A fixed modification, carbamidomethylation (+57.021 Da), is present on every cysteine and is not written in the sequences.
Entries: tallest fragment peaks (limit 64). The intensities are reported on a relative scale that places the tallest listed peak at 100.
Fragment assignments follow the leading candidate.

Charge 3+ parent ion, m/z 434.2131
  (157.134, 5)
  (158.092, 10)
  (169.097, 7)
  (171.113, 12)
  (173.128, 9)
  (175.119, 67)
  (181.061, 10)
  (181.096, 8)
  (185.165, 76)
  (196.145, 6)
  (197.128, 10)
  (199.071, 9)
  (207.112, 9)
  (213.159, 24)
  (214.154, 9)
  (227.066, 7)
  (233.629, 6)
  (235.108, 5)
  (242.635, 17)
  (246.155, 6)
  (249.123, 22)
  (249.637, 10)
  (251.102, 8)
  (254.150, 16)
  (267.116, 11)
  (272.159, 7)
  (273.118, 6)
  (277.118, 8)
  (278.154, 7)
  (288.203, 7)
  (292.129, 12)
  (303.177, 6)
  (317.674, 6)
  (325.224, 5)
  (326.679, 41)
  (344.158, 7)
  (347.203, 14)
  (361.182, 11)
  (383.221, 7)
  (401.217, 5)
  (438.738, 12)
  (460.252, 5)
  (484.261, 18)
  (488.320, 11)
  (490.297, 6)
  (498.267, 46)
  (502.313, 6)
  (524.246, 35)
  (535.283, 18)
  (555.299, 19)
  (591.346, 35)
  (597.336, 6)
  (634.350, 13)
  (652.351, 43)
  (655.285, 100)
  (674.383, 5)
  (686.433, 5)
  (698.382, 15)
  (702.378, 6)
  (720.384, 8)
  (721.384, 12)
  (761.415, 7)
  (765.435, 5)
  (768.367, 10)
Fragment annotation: 175.119 [y1], 246.155 [y2], 347.203 [y3], 484.261 [y4], 242.635 [y4 2+], 555.299 [y5], 278.154 [y5 2+], 652.351 [y6], 326.679 [y6 2+], 765.435 [y7], 383.221 [y7 2+], 158.092 [y1-NH3], 233.629 [y4-H2O 2+], 317.674 [y6-H2O 2+], 438.738 [y8-NH3 2+], 227.066 [b2-H2O]
Putative peptide: EDYQLPAHTAR
ID confidence: 99%
Modified residues: none
Chemical formula: C56H85N17O19
Theoretical neutral mass: 1299.6208 Da
Precursor error: -2.5 ppm
Backbone bonds with an ion: 7 of 10
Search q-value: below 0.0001
Protein: Methyltransferase domain-containing protein (SPO3754, Q5LM09)
Location: 65-75
Taxon: Ruegeria pomeroyi
Order not fixed by the main ion series: E1-Q4

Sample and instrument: Species in the dataset: Alteromonas macleodii and Ruegeria pomeroyi DSS-3. Recorded for this sample: strain: DSS-3; material: cells; medium: acetate. The protein sample was treated with trypsin for digestion. The mass spectrometer was Orbitrap Fusion.